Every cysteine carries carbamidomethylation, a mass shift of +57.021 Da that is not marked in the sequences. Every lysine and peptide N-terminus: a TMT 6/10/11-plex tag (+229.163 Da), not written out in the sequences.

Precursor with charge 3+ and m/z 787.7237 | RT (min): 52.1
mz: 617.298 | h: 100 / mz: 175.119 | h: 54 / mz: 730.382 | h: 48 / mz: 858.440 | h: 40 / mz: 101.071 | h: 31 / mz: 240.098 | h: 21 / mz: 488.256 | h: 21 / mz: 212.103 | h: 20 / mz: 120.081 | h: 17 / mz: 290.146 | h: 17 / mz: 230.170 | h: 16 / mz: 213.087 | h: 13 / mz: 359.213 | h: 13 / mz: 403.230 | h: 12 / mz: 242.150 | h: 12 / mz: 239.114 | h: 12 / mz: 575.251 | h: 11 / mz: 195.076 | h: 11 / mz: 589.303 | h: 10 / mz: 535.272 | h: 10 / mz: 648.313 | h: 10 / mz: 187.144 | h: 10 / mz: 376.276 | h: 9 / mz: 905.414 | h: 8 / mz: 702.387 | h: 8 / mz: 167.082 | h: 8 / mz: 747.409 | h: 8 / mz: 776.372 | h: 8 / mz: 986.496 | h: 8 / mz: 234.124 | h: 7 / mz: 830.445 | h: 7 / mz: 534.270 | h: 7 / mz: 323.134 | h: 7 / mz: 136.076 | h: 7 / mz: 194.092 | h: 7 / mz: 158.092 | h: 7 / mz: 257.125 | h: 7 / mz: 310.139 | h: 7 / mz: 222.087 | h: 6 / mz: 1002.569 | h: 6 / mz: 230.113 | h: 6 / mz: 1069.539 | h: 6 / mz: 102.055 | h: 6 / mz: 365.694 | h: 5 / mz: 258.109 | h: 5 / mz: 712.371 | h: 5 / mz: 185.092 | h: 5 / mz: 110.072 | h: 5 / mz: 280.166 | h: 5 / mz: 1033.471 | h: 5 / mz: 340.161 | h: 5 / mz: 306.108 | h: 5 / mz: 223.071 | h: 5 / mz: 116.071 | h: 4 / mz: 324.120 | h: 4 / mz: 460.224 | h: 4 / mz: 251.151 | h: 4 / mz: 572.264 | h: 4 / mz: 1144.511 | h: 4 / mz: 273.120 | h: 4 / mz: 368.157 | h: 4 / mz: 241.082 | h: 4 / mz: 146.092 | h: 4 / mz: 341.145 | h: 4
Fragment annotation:
| m/z | ion |
|---|---|
| 101.07 | imm. Q |
| 102.06 | imm. E |
| 158.09 | y1-NH3 |
| 175.12 | y1 |
| 212.10 | int(QT-H2O) |
| 230.11 | int(QT) |
| 230.17 | whole tag |
| 240.10 | int(QE-H2O) |
| 242.15 | int(LQ) |
| 257.13 | int(QQ) |
| 258.11 | int(QE) |
| 273.12 | y2-NH3 |
| 290.15 | y2 |
| 359.21 | b1 |
| 403.23 | y3 |
| 488.26 | b2 |
| 534.27 | y4 |
| 572.26 | y9-H2O++ |
| 589.30 | a3 |
| 617.30 | b3 |
| 648.31 | y5 |
| 702.39 | a4 |
| 712.37 | b4-H2O |
| 730.38 | b4 |
| 776.37 | y6 |
| 830.45 | a5 |
| 858.44 | b5 |
| 905.41 | y7 |
| 986.50 | b6 |
| 1033.47 | y8 |
| 1069.54 | b7-H2O |
| 1144.51 | y9-NH3 |
Match: EEELQQTLQQEQNMLDR
Est. probability: 99%
Mods: only the fixed ones; Molecular formula: C94[13C]4H162N27[15N]O37S; Calculated monoisotopic mass: 2360.1481 Da; Precursor mass error: +0.5 ppm; Matched intensity: 70%; Cleavages seen: 14 of 16; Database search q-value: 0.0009; Organism: Mus musculus; Order not fixed by the main ion series: T7-Q9

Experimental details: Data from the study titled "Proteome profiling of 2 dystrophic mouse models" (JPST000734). The analysed material came from Mus musculus. Experimental condition: strain: C57BL/6 background; material: tibialis anterior muscle; health: mixed: healthy and Duchenne muscular dystrophy models; multiplexed genotypes: wild type, mdx, mdx52 (3 mice each); fraction: IEF fraction 08. The proteins were cleaved with trypsin. Note that the data were acquired on Q Exactive with HCD fragmentation.